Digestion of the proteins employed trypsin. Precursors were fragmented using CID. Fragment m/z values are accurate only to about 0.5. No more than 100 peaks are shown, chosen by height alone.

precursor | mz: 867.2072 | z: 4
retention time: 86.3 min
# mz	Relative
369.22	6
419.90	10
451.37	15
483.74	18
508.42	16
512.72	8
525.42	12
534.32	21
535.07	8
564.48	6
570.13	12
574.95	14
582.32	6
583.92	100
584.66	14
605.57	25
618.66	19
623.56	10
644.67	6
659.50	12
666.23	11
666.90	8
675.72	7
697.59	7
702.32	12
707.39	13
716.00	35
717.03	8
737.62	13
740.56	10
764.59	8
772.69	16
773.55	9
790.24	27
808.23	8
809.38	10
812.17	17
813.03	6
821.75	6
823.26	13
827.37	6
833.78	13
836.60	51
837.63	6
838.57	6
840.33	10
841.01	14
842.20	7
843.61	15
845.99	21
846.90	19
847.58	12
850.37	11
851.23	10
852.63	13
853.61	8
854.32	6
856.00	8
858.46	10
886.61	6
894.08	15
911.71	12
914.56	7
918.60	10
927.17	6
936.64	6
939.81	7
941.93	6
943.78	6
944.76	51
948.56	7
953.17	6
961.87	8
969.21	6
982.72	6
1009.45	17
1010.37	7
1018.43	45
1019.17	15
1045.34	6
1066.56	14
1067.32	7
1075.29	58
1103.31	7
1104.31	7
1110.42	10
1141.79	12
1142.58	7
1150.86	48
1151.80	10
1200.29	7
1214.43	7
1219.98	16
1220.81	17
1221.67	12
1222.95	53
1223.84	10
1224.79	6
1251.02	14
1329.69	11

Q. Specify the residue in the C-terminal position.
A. K, that is, lysine.

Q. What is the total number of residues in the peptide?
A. 22 amino acid residues.

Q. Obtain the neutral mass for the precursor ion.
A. Taking the proton mass 1.00728 off the m/z and then multiplying by 4 gives 3464.800 Da.

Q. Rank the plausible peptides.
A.
1. [TMTpro]-K[TMTpro]TQTVC[Trioxidation]NFTDGALVQHQEWDGK[TMTpro] - good

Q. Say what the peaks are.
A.
b1^2+: 369.22
b2^2+: 419.90
y1: 451.37
y2: 508.42
b5^2+: 583.92
y3: 623.56
b6^2+: 659.50
y9^2+: 716.00
b1: 737.62
b8^2+: 790.24
y11^2+: 808.23
y4: 809.38
y12^2+: 836.60
b2: 838.57
y13^2+: 894.08
y14^2+: 944.76
y15^2+ or b13^2+: 1018.43
y6: 1066.56
y16^2+: 1075.29
y17^2+: 1150.86
y18^2+: 1200.29
y19^2+: 1251.02

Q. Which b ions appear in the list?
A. b1, b2, b5, b6 and b8.

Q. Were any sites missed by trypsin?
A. 1 (after K1).

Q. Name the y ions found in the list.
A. y1, y2, y3, y4, y6, y9, y11, y12, y13, y14, y16, y17, y18 and y19.